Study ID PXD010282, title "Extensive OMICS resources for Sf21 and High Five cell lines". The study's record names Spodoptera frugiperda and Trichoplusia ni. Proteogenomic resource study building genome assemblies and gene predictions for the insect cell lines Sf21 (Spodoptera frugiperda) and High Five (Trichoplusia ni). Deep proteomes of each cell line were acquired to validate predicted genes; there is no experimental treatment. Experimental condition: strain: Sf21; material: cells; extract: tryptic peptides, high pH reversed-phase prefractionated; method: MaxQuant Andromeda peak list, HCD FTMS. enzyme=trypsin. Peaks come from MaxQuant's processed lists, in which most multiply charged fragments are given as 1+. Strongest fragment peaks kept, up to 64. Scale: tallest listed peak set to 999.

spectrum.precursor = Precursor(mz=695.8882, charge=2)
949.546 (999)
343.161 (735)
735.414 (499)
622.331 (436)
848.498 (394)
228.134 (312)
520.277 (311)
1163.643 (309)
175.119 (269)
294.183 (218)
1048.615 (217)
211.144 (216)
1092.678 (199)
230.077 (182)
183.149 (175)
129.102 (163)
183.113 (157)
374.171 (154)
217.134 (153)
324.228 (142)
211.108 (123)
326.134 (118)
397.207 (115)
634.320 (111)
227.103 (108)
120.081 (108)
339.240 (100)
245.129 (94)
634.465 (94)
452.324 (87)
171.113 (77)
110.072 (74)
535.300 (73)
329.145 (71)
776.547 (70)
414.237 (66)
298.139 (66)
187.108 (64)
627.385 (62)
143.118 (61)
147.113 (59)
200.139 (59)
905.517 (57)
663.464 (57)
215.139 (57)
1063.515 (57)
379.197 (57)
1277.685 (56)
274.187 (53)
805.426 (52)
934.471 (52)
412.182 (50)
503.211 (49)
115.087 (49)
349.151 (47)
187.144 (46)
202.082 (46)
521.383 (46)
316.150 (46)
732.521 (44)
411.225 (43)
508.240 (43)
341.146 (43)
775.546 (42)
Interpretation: LNDVTLLSNFVR, 99%
Modifications: none; Precursor mass error: +0.2 ppm; Share of listed intensity explained: 58%; Bonds covered: 10 of 11; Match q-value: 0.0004; Neutral mass: 1389.762 Da; Order taken from the database: N9-F10
Identified fragments: 120.08 -> Imm-F, 175.12 -> y1, 187.14 -> internal TL-CO, 200.14 -> a2, 202.08 -> internal SN, 211.11 -> b2-NH3, 215.14 -> internal TL, 228.13 -> b2, 230.08 -> internal ND, 274.19 -> y2, 298.14 -> internal DVT-H2O, 316.15 -> internal DVT, 326.13 -> b3-NH3, 329.15 -> internal NDV, 343.16 -> b3, 349.15 -> internal SNF, 535.30 -> y4, 622.33 -> y5, 735.41 -> y6, 848.50 -> y7, 949.55 -> y8, 1048.62 -> y9, 1163.64 -> y10, 1277.69 -> y11